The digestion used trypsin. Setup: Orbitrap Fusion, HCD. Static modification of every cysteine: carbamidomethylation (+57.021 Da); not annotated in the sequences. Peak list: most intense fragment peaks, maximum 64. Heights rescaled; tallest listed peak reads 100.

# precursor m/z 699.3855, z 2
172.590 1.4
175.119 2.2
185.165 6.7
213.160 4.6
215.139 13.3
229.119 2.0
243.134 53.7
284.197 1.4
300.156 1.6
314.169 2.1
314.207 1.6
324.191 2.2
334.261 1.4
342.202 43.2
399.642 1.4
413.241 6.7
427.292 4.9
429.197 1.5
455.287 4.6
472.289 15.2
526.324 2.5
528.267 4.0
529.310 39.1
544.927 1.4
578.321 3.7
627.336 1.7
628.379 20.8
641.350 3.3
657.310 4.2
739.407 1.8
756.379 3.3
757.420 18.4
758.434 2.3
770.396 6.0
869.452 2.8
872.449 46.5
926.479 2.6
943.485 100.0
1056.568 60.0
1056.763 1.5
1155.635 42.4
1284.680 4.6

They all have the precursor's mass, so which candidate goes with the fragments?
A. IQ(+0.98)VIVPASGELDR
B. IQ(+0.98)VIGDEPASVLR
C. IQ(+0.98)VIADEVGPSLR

Candidate C. Matches among the b and y ions: 9 for A, 11 for B and 18 for C.

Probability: 0.99
Peak identities: y1 at 175.119; VI-CO internal at 185.165; VI internal at 213.160; a2 at 215.139; Q(+0.98)V internal at 229.119; b2 at 243.134; VIA internal at 284.197; IAD internal at 300.156; a3 at 314.207; b3-H2O at 324.191; b3 at 342.202; Q(+0.98)VIA internal at 413.241; a4 at 427.292; IADE internal at 429.197; b4 at 455.287; y4 at 472.289; b5 at 526.324; y5 at 529.310; y11(2+) at 578.321; y6 at 628.379; b6 at 641.350; y7-H2O at 739.407; y7 at 757.420; b7 at 770.396; y8 at 872.449; b9 at 926.479; y9 at 943.485; y10 at 1056.568; y11 at 1155.635; y12 at 1284.680